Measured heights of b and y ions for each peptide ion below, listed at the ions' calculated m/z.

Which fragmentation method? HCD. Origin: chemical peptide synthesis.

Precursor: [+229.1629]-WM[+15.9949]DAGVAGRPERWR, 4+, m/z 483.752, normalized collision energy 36
175.12 24 y1
259.15 9 y3^2
343.19 13 y8^3
361.20 8 y2
372.20 6 y5^2
376.21 16 y9^3
395.22 26 y10^3
416.25 25 b1
418.90 41 y11^3
457.24 3 y12^3
478.76 17 y7^2
514.28 96 y8^2
517.30 7 y3
563.28 22 b2
563.82 23 y9^2
592.33 100 y10^2
627.84 24 y11^2
678.31 55 b3
685.36 19 y12^2
708.35 2 b11^2
743.39 21 y5
749.35 5 b4
758.88 2 y13^2
806.37 16 b5
1027.55 3 y8

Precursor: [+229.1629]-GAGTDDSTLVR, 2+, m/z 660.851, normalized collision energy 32
175.12 59 y1
274.19 5 y2
287.19 10 b1
358.23 11 b2
387.27 3 y3
415.25 4 b3
488.32 3 y4
516.30 6 b4
575.35 100 y5
631.32 51 b5
690.38 50 y6
746.35 91 b6
805.41 4 y7
833.38 9 b7
906.45 7 y8
934.43 31 b8
963.47 12 y9
1034.51 9 y10
1047.52 29 b9
1146.58 25 b10

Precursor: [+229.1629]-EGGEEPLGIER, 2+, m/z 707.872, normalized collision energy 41
175.12 83 y1
294.18 4 y5^2
304.16 9 y2
359.21 27 b1
416.23 9 b2
417.25 5 y3
473.26 16 b3
474.27 15 y4
587.35 3 y5
602.30 53 b4
684.40 74 y6
731.34 100 b5
813.45 15 y7
828.39 15 b6
941.48 13 b7
942.49 6 y8
998.50 30 b8
999.51 14 y9
1056.53 26 y10
1111.58 3 b9
1240.63 9 b10

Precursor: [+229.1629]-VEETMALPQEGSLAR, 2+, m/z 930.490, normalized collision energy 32
175.12 33 y1
246.16 5 y2
329.24 41 b1
458.28 36 b2
503.29 36 y5
587.32 27 b3
632.34 4 y6
688.37 23 b4
760.39 3 y7
819.41 29 b5
857.45 78 y8
890.45 69 b6
970.53 22 y9
1003.53 100 b7
1041.57 26 y10
1100.59 2 b8
1172.61 20 y11
1228.64 4 b9
1273.66 24 y12
1357.69 10 b10
1402.70 22 y13
1414.71 3 b11
1531.74 35 y14
1614.82 4 b13
1685.86 8 b14

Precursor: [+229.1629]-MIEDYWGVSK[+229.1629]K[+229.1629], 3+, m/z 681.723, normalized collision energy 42
361.21 100 b1
367.27 4 y2^2
376.28 62 y1
410.79 12 y3^2
460.32 7 y4^2
474.29 33 b2
488.83 18 y5^2
581.87 11 y6^2
603.34 23 b3
718.36 96 b4
720.92 4 y8^2
733.53 7 y2
785.44 4 y9^2
820.57 22 y3
834.45 1 b10^2
841.98 3 y10^2
881.43 23 b5
919.63 2 y4
976.66 18 y5
1067.51 6 b6
1124.53 13 b7
1162.73 6 y6
1223.60 4 b8

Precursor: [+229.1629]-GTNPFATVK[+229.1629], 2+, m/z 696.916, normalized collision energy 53
287.19 72 b1
376.28 55 y1
388.24 58 b2
475.34 15 y2
502.28 100 b3
576.39 9 y3
599.34 16 b4
647.43 7 y4
746.40 12 b5
794.50 2 y5
817.44 5 b6
891.55 2 y6